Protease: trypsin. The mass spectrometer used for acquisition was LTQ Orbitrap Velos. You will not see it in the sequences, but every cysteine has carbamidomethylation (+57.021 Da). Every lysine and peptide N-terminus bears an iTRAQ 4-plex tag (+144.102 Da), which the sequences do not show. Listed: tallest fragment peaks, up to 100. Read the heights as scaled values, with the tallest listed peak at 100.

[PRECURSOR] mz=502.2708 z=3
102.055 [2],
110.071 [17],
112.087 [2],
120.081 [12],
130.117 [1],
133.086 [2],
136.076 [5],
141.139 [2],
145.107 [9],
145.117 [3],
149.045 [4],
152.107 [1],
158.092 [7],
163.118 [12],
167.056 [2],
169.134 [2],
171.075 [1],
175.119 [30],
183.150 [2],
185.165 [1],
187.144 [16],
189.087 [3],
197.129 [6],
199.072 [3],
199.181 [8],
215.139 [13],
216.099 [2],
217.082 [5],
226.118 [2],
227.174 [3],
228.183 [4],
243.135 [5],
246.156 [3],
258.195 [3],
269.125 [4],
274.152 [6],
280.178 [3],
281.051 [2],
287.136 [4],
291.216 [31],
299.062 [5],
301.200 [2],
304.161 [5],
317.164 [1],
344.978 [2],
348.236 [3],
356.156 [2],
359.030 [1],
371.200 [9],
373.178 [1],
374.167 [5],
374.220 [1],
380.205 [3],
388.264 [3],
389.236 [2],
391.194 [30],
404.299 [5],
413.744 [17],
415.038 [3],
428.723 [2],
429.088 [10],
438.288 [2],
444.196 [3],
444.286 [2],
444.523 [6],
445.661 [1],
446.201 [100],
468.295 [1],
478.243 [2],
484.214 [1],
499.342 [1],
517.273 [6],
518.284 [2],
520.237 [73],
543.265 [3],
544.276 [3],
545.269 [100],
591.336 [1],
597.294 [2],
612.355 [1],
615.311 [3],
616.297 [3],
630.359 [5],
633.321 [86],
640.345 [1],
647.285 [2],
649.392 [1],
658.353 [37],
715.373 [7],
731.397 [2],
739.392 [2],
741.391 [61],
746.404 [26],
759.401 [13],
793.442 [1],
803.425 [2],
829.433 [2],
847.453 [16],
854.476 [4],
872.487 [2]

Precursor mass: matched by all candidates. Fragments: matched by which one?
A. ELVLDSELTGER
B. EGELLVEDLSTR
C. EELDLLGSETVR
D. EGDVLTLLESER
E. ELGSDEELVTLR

EGDVLTLLESER, labeled D.

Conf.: 99%
Annotated peaks: 175.119 [y1]; 304.161 [y2]; 391.194 [y3]; 520.237 [y4]; 633.321 [y5]; 317.164 [y5^2]; 746.404 [y6]; 847.453 [y7]; 274.152 [b1]; 446.201 [b3]; 545.269 [b4]; 658.353 [b5]; 759.401 [b6]; 872.487 [b7]; 158.092 [y1-17]; 287.136 [y2-17]; 374.167 [y3-17]; 615.311 [y5-18]; 616.297 [y5-17]; 640.345 [b5-18]; 741.391 [b6-18]; 854.476 [b7-18]; 246.156 [a1]; 517.273 [a4]; 630.359 [a5]; 187.144 [internal LT-28]; 189.087 [internal ES-28]; 197.129 [internal LT-18]; 199.072 [internal ES-18]; 199.181 [internal LL-28]; 215.139 [internal LT]; 217.082 [internal ES]; 227.174 [internal LL]; 243.135 [internal LE]; 102.055 [imm E]; 112.087 [imm R-17]